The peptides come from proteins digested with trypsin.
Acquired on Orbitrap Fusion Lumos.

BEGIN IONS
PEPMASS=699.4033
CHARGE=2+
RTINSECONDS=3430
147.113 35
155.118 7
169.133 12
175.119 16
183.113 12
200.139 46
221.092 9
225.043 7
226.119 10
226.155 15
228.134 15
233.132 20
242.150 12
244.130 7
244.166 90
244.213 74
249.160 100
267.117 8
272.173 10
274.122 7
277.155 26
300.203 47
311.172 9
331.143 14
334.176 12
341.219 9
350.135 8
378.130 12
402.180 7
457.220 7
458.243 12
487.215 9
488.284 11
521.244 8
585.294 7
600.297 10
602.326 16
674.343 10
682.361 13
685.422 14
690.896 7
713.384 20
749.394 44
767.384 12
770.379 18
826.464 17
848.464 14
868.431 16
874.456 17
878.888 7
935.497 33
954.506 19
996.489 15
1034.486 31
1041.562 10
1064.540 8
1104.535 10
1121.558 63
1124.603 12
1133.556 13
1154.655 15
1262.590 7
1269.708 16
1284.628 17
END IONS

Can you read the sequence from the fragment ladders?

The uncharged mass of the precursor at m/z 699.4033 (2+) is 1396.792 Da.

Stepping through the y ions from the C-terminus, beginning from water plus a proton (19.018):
y1 147.113: +128.095 = K
y2 244.166: +97.053 = P
y(n) 685.422: +441.256 = an unread stretch
y(n) 1269.708: +584.286 = an unread stretch
Spacing between the final y ion and MH+: 128.09 = K

Reading the b ions from the N-terminus, with a proton (1.007) as the start:
b2 244.130: +243.123 = a gap that may be D + K, or R + S (this step gives no order)
b4 487.215: +243.085 = a gap that may be D + Q, or E + N, or G + W (this step gives no order)
b5 600.297: +113.082 = L/I
b6 713.384: +113.087 = L/I
b7 826.464: +113.080 = L/I
b9 1041.562: +215.098 = a gap that may be N + T, or Q + S (this step gives no order)
b10 1154.655: +113.093 = L/I
Remaining mass between the last b ion and MH+ - H2O: 225.13 = a gap that may be K + P (this step gives no order)

From b 244.130, y 1269.708 and the neutral mass: 115.03 = D

Reading, N- to C-terminus: KD[243.085 Da]LLL[215.098 Da]LPK (unresolved stretches are given as masses). Read L as L or I.

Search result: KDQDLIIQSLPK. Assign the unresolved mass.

QD weighs 243.086, for the gap of 243.085.
QS weighs 215.091, for the gap of 215.098.
Calculated mass 1396.793 Da; observed 1396.792 Da.

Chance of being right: 99%
Ions assigned: 147.113 [y1], 226.119 [b2-H2O], 226.155 [y2-H2O], 244.130 [b2], 244.166 [y2], 487.215 [b4], 600.297 [b5], 685.422 [y6], 690.896 [prec-NH3^2], 713.384 [b6], 826.464 [b7], 1041.562 [b9], 1154.655 [b10], 1269.708 [y11]